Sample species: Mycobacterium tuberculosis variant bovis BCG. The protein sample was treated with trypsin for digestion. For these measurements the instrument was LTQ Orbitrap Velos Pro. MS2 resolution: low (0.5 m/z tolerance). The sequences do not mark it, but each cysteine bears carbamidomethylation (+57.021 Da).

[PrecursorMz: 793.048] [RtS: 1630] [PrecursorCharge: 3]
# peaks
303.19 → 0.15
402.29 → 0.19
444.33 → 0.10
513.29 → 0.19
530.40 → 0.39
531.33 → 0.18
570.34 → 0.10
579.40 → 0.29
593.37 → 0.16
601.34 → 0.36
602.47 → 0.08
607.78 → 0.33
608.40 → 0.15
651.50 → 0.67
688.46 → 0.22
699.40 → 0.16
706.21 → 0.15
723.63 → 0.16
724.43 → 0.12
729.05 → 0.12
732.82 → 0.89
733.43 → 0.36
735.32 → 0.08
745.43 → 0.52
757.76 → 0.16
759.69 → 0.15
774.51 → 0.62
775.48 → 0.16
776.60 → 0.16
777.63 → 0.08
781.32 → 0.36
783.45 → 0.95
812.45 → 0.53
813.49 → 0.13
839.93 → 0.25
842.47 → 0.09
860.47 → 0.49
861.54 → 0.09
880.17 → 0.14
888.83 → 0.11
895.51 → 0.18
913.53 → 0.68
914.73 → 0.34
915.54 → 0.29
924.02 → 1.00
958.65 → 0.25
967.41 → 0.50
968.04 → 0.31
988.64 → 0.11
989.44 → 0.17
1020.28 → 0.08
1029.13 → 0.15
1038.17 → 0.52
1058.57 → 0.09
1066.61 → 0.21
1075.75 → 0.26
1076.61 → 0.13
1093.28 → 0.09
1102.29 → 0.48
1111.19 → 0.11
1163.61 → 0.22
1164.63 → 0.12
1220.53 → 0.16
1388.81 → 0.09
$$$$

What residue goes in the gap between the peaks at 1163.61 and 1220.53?
The interval measures 56.92 and matches glycine (G), residue mass 57.02.

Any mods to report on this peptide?
Modifications to report: none.

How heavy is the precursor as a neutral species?
2376.122 Da = 3 × (m/z − 1.00728).

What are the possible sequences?
GVASESPALTYSGPAEDGSAQVQR
Confidence: confident

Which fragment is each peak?
924.02 is y18(2+), 783.45 is y15(2+), 732.82 is y14(2+), 913.53 is b10, 651.50 is y13(2+), 812.45 is b9, 1038.17 is b22(2+), 745.43 is y7, 967.41 is y19(2+), 860.47 is y8, 1102.29 is b23(2+), 530.40 is y4, 601.34 is y5, 607.78 is y12(2+), 579.40 is y11(2+), 1075.75 is y21(2+), 839.93 is y16(2+), 958.65 is y19-H2O(2+), 688.46 is y6, 1163.61 is b12, 1066.61 is y21-H2O(2+), 402.29 is y3, 513.29 is b6-H2O or y4-NH3, 895.51 is b10-H2O, 989.44 is y9, 1220.53 is b13, 699.40 is b8, 1029.13 is b22-H2O(2+), 759.69 is b16(2+), 303.19 is y2, 880.17 is b19-H2O(2+), 813.49 is b9 13C, 1164.63 is b12 13C, 1111.19 is y22(2+), 888.83 is b19(2+), 988.64 is b21(2+), 444.33 is b5, 842.47 is y8-H2O, 861.54 is y8 13C, 1388.81 is b15, 1093.28 is b23-H2O(2+), 1058.57 is b11-H2O, 602.47 is y5 13C

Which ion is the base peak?
It is y18(2+) at m/z 924.02: the last 18 residues (PALTYSGPAEDGSAQVQR), charge 2+.

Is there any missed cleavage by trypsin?
Missed cleavages: none.

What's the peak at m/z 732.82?
The peak at m/z 732.82 is y14(2+): the last 14 residues (YSGPAEDGSAQVQR), charge 2+.